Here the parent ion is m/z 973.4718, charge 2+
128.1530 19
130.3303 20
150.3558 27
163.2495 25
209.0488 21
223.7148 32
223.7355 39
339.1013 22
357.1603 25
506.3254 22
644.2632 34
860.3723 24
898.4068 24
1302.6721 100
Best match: SPMQAEPPPAHPAAAASTSK
Probability: 0.60
Observed mass: 1944.929 Da
What each peak is: y14 = 1302.67, b6 = 644.26, int. PMQ = 357.16

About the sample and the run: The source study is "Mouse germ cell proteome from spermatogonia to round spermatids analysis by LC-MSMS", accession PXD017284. The material is from Mus musculus. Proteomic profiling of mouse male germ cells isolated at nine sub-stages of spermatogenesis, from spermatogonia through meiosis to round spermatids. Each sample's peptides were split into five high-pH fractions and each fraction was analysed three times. Sample details: material: male germ cells; fraction: fraction 2. Cleavage enzyme: trypsin. Note that the data were acquired on Q Exactive HF with HCD fragmentation.